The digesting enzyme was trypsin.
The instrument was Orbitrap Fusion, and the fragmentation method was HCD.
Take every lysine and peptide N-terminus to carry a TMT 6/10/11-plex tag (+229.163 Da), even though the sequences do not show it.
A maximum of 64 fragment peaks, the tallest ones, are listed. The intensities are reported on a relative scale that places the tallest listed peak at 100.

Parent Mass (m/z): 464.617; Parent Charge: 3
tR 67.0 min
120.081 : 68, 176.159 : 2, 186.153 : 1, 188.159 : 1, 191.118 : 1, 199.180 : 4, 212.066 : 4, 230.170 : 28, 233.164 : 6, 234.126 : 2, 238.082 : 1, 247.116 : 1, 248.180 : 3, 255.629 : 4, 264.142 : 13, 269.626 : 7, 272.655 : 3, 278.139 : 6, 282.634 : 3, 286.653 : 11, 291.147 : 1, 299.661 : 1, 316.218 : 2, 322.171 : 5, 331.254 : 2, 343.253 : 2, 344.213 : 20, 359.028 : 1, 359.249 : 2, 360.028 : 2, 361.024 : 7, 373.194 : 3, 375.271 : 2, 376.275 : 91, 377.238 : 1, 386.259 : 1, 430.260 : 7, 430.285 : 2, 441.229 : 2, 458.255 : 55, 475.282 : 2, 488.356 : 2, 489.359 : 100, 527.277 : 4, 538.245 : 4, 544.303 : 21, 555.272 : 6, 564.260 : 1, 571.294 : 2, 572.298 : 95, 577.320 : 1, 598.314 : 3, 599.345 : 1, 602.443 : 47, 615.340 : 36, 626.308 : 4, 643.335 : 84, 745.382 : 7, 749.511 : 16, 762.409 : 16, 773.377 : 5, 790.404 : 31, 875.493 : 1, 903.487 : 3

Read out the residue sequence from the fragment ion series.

Given a precursor m/z of 464.617 and a charge of 3+, the neutral mass equals 1390.829 Da.

Starting from water plus a proton (19.018), the y series reads from the C-terminus:
y1 376.275: +357.257 = K(+229.16)
y2 489.359: +113.084 = L/I
y3 602.443: +113.084 = L/I
y4 749.511: +147.068 = F
How far from the last y ion to MH+? 642.33 = an unassigned stretch

b series, N-terminal end first, starting from the mass of a proton (1.007):
b1 344.213: +343.206 = N with the terminal +229.16
b2 458.255: +114.042 = N
b3 572.298: +114.043 = N
b4 643.335: +71.037 = A
b5 790.404: +147.069 = F
b6 903.487: +113.083 = L/I
Last b -> MH+ - H2O (whole peptide): 470.34 = possibly K(+229.16) + L/I (order not shown)

The peptide that matches is NNNAFLLK, with a calculated mass of 1390.834 Da. Caveat: nothing in these steps tells L from I.

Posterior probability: 0.99
Annotated peaks: y1 (376.28), y2 (489.36), y3 (602.44), y4 (749.51), b1 (344.21), b2 (458.26), b3 (572.30), b4 (643.34), b5 (790.40), b6 (903.49), y1-17 (359.25), b2-17 (441.23), b3-17 (555.27), b4-17 (626.31), b5-17 (773.38), a1 (316.22), a2 (430.26), a3 (544.30), a4 (615.34), a5 (762.41), a6 (875.49), immonium F (120.08), tag ion (230.17)